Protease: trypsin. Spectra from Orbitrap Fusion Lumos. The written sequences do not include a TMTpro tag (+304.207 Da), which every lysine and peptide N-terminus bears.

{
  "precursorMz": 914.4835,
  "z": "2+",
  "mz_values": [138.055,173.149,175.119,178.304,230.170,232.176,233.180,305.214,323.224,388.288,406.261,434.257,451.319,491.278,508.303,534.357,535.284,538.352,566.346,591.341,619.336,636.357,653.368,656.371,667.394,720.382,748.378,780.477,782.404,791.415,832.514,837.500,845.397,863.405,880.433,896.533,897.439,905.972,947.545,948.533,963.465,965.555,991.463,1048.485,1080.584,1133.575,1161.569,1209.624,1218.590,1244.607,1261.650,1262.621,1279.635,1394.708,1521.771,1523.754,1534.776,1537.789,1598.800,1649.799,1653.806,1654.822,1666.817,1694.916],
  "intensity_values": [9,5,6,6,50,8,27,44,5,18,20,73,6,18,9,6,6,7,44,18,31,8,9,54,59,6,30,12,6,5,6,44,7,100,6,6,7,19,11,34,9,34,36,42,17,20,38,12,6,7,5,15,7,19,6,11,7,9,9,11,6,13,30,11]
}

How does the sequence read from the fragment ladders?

For the precursor at m/z 914.4835 in charge state 2+, the neutral mass is 1826.952 Da.

y series, C-terminal end first, starting from the mass of water plus a proton (19.018):
y2 566.346: +547.328 = possibly D + K(+304.21) (order not shown)
y3 667.394: +101.048 = T
y4 780.477: +113.083 = L/I
y5 837.500: +57.023 = G
y6 965.555: +128.055 = Q
y7 1080.584: +115.029 = D
y8 1209.624: +129.040 = E
y10 1394.708: +185.084 = possibly A + N, or G + Q (order not shown)
Subtract the last y ion from the whole peptide (MH+): 433.25 = E with the terminal +304.21

With a proton (1.007) as the starting point, the b ladder from the N-terminus reads:
b1 434.257: +433.250 = E with the terminal +304.21
b2 491.278: +57.021 = G
b3 619.336: +128.058 = Q
b4 748.378: +129.042 = E
b5 863.405: +115.027 = D
b6 991.463: +128.058 = Q
b7 1048.485: +57.022 = G
b8 1161.569: +113.084 = L/I
b9 1262.621: +101.052 = T
b10 1694.916: +432.295 = K(+304.21)
MH+ - H2O - last b ion: 115.03 = D

It matches EGQEDQGLTKD, which is 1826.951 Da by calculation. The ladders do not distinguish L from I.

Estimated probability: 99%
Peak labels:
305.214 → whole tag
406.261 → a1
434.257 → b1
491.278 → b2
534.357 → internal-TK
566.346 → y2
591.341 → a3
619.336 → b3
667.394 → y3
720.382 → a4
748.378 → b4
780.477 → y4
837.500 → y5
845.397 → b5-H2O
863.405 → b5
905.972 → precursor-NH3(2+)
947.545 → y6-H2O
948.533 → y6-NH3
963.465 → a6
965.555 → y6
991.463 → b6
1048.485 → b7
1080.584 → y7
1133.575 → a8
1161.569 → b8
1209.624 → y8
1244.607 → b9-H2O
1262.621 → b9
1394.708 → y10
1694.916 → b10